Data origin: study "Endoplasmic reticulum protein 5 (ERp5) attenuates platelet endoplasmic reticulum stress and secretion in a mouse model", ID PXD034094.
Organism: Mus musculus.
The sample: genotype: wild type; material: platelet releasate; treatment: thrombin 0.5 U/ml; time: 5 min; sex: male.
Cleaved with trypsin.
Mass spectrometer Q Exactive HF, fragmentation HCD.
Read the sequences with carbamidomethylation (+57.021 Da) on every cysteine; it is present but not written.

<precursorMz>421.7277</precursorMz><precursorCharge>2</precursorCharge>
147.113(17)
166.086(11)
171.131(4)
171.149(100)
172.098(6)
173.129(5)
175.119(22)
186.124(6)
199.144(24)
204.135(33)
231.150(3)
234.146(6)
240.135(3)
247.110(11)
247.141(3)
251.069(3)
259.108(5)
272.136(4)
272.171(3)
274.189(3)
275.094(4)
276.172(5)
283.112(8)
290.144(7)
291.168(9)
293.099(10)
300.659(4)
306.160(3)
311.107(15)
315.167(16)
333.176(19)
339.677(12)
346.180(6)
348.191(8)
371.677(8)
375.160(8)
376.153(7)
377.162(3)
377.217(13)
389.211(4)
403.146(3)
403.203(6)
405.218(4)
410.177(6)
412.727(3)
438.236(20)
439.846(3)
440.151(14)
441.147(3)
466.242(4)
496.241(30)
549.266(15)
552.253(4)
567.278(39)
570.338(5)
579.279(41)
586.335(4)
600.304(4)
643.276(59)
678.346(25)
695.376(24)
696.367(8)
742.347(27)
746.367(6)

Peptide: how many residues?
7 residues long.

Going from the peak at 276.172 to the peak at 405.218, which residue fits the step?
Subtraction gives 129.046, which matches the residue mass of glutamate (E) (129.043).

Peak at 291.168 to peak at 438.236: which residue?
The interval measures 147.068 and matches phenylalanine (F), residue mass 147.068.

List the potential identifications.
FKEFGSK, high

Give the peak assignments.
y1 147.113; y2 234.146; b2 276.172; y3 291.168; y6-NH3(2+) 339.677; y6(2+) 348.191; a3 377.217; b3 405.218; precursor-H2O(2+) 412.727; y4 438.236; y5-H2O 549.266; y5 567.278; y6-NH3 678.346; y6 695.376

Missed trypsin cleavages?
The enzyme failed to cut after K2, giving a count of 1.

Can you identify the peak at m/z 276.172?
That peak, m/z 276.172, is b2: the first 2 residues (FK), charge 1+.